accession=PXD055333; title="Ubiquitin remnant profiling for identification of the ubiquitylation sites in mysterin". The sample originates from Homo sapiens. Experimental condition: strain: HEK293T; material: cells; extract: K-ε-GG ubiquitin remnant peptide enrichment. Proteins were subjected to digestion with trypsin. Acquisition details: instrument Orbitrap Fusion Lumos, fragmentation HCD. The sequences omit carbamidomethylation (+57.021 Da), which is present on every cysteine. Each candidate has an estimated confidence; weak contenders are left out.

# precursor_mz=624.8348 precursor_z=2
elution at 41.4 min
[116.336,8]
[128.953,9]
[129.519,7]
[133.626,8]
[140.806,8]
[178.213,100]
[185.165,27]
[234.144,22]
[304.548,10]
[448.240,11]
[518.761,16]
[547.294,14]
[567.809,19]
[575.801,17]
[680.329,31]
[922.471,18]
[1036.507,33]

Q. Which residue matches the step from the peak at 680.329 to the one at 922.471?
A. The gap is 242.142, which matches lysine (K) with a diglycine remnant of ubiquitin, residue mass 242.138.

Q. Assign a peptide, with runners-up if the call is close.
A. VLNK[GG]TMDVSK 99%

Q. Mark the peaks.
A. 234.144 y(2), 448.240 y(4), 680.329 y(6), 922.471 y(7), 1036.507 y(8), 518.761 y(8)^2, 185.165 a(2)

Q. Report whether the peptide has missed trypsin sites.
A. Count: 0.

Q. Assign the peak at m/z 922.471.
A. m/z 922.471: y(7), the last 7 residues (KTMDVSK), charge 1+.

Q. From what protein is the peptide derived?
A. Proteasome subunit alpha type-4 (PSMA4, P25789), residues 196 to 205.

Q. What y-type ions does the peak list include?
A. y2, y4, y6, y7 and y8.